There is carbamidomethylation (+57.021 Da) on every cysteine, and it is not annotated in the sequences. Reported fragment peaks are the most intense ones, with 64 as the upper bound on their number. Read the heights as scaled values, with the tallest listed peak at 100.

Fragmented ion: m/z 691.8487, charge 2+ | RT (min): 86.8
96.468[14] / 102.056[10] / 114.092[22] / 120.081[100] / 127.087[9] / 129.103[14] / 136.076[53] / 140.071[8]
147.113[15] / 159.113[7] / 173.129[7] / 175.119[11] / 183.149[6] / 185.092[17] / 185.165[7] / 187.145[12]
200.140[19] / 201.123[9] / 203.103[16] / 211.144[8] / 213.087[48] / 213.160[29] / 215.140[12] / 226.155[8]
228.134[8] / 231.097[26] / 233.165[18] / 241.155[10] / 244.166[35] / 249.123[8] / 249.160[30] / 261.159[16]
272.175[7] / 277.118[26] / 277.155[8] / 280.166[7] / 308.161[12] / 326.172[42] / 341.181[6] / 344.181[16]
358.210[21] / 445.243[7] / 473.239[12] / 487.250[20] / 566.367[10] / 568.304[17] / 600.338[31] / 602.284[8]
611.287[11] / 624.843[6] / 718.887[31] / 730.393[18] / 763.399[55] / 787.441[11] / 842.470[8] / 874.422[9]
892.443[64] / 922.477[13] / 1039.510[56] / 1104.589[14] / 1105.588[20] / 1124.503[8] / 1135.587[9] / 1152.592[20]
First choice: ETLFEYLENPK 0.99
PTMs: none; Calculated mass: 1381.6765 Da; Intensity explained: 67%; Species: Pristionchus pacificus; Precursor neutral mass: 1381.683 Da
Assignments: [(102.056, "a1"), (120.081, "imm F"), (129.103, "y1-H2O"), (136.076, "imm Y"), (147.113, "y1"), (187.145, "internal TL-CO"), (203.103, "a2"), (213.087, "b2-H2O"), (215.140, "internal TL"), (226.155, "y2-H2O"), (231.097, "b2"), (233.165, "internal LF-CO"), (244.166, "y2"), (249.123, "internal FE-CO"), (249.160, "internal YL-CO"), (261.159, "internal LF"), (277.118, "internal FE"), (277.155, "internal YL"), (326.172, "b3-H2O"), (341.181, "y3-NH3"), (344.181, "b3"), (358.210, "y3"), (473.239, "b4-H2O"), (487.250, "y4"), (600.338, "y5"), (602.284, "b5-H2O"), (763.399, "y6"), (874.422, "y7-H2O"), (892.443, "y7"), (1039.510, "y8"), (1152.592, "y9")]

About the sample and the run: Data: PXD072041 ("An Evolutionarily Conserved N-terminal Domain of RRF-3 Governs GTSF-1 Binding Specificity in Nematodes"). Organisms in this study: Caenorhabditis briggsae and Pristionchus pacificus. Recorded for this sample: material: whole animals (gravid adults); genotype: wild type; treatment: IgG control (rabbit IgG); time: adult; extract: immunoprecipitation. The proteins had been digested by trypsin. Instrument and fragmentation method: Q Exactive Plus, HCD.